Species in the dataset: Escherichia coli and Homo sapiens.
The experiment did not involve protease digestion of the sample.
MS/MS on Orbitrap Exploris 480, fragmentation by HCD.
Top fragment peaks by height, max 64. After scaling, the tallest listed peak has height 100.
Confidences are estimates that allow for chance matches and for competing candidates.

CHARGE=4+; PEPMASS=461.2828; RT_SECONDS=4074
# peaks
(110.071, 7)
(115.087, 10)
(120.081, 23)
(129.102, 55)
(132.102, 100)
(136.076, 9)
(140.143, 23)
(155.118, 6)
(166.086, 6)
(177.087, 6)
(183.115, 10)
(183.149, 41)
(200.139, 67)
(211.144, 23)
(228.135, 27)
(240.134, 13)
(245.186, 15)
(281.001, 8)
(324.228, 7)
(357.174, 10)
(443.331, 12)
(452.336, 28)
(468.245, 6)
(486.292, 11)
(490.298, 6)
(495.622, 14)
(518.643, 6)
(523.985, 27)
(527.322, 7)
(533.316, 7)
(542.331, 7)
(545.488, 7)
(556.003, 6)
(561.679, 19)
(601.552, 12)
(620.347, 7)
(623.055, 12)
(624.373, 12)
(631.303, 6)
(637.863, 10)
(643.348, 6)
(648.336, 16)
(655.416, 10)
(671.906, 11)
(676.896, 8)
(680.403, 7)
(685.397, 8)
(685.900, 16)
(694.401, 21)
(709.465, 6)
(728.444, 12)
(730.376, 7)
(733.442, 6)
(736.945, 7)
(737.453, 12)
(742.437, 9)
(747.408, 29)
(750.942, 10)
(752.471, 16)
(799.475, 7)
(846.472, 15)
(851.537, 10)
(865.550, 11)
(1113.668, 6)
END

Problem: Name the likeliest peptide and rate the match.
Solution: NLEKYVVKDGKLPLLL
Posterior probability: 99%

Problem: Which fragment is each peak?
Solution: y1 132.10, Y immonium 136.08, internal LP-CO 183.15, a2 200.14, internal LP 211.14, b2 228.14, y2 245.19, internal LPL 324.23, b3 357.17, b4-NH3 468.25, b13+++ 495.62, b14+++ 533.32, b5-NH3 631.30, b11++ 637.86, b5 648.34, b12-H2O++ 685.40, b12++ 694.40, b6-NH3 730.38, b6 747.41, b14++ 799.48, b7 846.47

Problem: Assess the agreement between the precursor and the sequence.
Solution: m/z calculated: 461.2829. Resulting error: -0.3 ppm.